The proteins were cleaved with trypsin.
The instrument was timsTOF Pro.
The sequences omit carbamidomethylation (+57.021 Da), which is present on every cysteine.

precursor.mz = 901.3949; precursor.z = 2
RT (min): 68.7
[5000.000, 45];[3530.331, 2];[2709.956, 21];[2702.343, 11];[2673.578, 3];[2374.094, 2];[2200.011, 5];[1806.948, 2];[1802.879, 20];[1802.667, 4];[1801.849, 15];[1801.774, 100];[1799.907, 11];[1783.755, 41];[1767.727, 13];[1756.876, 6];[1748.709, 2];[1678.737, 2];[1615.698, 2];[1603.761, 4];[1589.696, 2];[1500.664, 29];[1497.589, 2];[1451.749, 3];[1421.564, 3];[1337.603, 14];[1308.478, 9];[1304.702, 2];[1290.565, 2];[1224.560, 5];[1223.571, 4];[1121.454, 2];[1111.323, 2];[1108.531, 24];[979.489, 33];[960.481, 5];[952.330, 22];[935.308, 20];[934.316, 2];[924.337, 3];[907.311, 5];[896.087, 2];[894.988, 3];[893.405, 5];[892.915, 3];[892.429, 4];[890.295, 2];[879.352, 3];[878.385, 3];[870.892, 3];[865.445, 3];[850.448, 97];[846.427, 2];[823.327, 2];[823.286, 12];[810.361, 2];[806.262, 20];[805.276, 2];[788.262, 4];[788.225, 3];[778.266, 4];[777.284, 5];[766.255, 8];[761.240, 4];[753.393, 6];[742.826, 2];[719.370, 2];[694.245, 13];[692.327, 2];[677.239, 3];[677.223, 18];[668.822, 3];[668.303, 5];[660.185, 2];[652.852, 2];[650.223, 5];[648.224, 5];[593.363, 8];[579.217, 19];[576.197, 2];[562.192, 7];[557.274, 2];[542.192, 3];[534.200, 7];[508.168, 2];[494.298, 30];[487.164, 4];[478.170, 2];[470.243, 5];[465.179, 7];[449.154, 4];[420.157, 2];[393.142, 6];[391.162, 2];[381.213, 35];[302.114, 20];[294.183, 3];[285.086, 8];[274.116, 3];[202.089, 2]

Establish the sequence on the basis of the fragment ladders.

Given a precursor m/z of 901.3949 and a charge of 2+, the neutral mass equals 1800.775 Da.

Series: y; read from: C-terminus; start: water plus a proton (19.018):
y2 294.183: +275.165 = perhaps F + K (order unknown)
y3 381.213: +87.030 = S
y4 494.298: +113.085 = L/I
y5 593.363: +99.065 = V
y6 753.393: +160.030 = C(+57.02)
y7 850.448: +97.055 = P
y8 979.489: +129.041 = E
y9 1108.531: +129.042 = E
y10 1223.571: +115.040 = D
y11 1337.603: +114.032 = N
y12 1500.664: +163.061 = Y
y13 1615.698: +115.034 = D
The whole peptide (MH+) lies 186.08 above the last y ion, matching W

b ions: N-terminus first, starting mass one proton (1.007):
b2 302.114: +301.107 = perhaps D + W (order unknown)
b3 465.179: +163.065 = Y
b4 579.217: +114.038 = N
b5 694.245: +115.028 = D
b6 823.286: +129.041 = E
b7 952.330: +129.044 = E
b(n) 1308.478: +356.148 = an unresolved gap
b(n) 1421.564: +113.086 = L/I
From the end of the b ladder to the whole peptide (MH+, less water): 362.21 = an unresolved gap

That gives WDYNDEEPCVLS[275.165 Da]; these steps do not settle the rest. I and L are not distinguished.

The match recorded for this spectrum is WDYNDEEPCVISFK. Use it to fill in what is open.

Gap 275.165 -> FK (275.163)
Whole peptide: calculated 1800.767 Da, measured 1800.775.

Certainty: 0.99
Labelled peaks: 294.18 [y2+ +FK]; 381.21 [y3+ +S]; 494.30 [y4+ +I]; 593.36 [y5+ +V]; 753.39 [y6+ +C]; 850.45 [y7+ +P]; 979.49 [y8+ +E]; 1108.53 [y9+ +E]; 1223.57 [y10+ +D]; 1337.60 [y11+ +N]; 1500.66 [y12+ +Y]; 1615.70 [y13+ +D]; 302.11 [b2+ +WD]; 465.18 [b3+ +Y]; 579.22 [b4+ +N]; 694.25 [b5+ +D]; 823.29 [b6+ +E]; 952.33 [b7+ +E]; 1308.48 [b10+ +PCV]; 1421.56 [b11+ +I]; 562.19 [b4-NH3+]; 677.22 [b5-NH3+]; 805.28 [b6-H2O+]; 806.26 [b6-NH3+]; 934.32 [b7-H2O+]; 935.31 [b7-NH3+]; 274.12 [a2+]; 924.34 [a7+]; 1801.77 [prec+]; 393.14 [int DYN]; 470.24 [int PCVI]; 508.17 [int DYND]; 557.27 [int PCVIS]